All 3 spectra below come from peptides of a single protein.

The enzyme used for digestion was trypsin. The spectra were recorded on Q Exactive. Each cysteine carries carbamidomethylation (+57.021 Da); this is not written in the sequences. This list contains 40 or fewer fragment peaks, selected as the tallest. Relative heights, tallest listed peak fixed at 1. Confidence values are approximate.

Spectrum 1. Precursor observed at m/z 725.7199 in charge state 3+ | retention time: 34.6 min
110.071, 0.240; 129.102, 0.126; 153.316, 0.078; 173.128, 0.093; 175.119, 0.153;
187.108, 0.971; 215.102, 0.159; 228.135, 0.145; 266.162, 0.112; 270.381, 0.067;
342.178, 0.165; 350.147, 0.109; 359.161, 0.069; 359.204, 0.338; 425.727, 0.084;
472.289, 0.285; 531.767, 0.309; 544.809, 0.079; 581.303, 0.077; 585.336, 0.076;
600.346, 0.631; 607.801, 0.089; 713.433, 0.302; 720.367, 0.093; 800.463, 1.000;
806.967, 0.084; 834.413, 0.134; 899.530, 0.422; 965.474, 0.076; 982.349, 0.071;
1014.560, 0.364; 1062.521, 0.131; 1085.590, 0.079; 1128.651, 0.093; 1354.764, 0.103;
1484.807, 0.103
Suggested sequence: DVPDHKELNLDVSIQLPSR, 0.99
Annotated peaks:
  175.119 y1
  359.204 y3
  472.289 y4
  600.346 y5
  713.433 y6
  800.463 y7
  899.530 y8
  1014.560 y9
  1354.764 y12
  215.102 b2
  581.303 b10²⁺
  342.178 y3-NH3
  228.135 y4-NH3²⁺
  187.108 a2
  266.162 internal HK
  350.147 internal PDH
  720.367 internal PDHKEL
  110.071 imm H

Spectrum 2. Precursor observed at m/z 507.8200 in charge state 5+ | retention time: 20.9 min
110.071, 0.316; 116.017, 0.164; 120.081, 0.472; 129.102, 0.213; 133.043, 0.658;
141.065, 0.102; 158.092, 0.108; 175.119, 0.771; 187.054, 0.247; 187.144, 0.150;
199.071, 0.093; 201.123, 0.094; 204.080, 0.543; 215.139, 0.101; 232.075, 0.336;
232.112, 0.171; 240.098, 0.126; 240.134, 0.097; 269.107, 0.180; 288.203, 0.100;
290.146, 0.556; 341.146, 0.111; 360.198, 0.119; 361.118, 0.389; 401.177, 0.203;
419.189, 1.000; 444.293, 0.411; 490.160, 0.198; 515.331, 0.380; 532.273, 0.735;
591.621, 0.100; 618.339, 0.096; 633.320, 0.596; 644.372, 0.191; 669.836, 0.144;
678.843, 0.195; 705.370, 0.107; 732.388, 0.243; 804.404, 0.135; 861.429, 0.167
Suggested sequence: CAEENCFMHHTEKEVTLEDR, 0.99
Annotated peaks:
  175.119 y1
  290.146 y2
  419.189 y3
  532.273 y4
  633.320 y5
  732.388 y6
  861.429 y7
  678.843 y11²⁺
  232.075 b2
  361.118 b3
  490.160 b4
  158.092 y1-NH3
  401.177 y3-H2O
  669.836 y11-H2O²⁺
  133.043 a1
  204.080 a2
  187.144 internal TL-CO
  201.123 internal VT
  215.139 internal TL
  269.107 internal MH
  110.071 imm H
  120.081 imm F
Likely co-fragmented peptide: EQTMTECEAGVLR [z=3] - y2 288.203, y4 444.293, y5 515.331, y6 644.372, y7 804.404

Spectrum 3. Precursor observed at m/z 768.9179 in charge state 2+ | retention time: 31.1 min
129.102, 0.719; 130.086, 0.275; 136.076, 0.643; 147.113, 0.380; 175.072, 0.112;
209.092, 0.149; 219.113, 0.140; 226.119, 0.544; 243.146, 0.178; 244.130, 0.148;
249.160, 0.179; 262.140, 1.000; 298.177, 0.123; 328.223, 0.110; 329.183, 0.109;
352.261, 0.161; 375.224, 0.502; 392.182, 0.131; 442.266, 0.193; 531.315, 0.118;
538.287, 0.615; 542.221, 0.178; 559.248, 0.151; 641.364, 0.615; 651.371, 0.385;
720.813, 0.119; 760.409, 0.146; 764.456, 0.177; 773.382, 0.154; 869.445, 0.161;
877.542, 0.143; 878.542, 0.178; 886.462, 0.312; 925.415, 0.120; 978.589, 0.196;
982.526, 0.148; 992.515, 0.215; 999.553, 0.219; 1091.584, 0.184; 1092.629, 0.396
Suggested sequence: DSNKNTLIIYLDK, 0.99
Annotated peaks:
  147.113 y1
  262.140 y2
  375.224 y3
  538.287 y4
  651.371 y5
  764.456 y6
  877.542 y7
  978.589 y8
  1092.629 y9
  559.248 b5
  773.382 b7
  886.462 b8
  999.553 b9
  129.102 y1-H2O
  130.086 y1-NH3
  244.130 y2-H2O
  542.221 b5-NH3
  869.445 b8-NH3
  982.526 b9-NH3
  175.072 a2
  760.409 p-NH3²⁺
  243.146 internal NK
  328.223 internal TLI
  329.183 internal NTL
  392.182 internal YLD
  442.266 internal NTLI
  136.076 imm Y

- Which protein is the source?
  Complement C3 (C3, Q2UVX4, Bos taurus).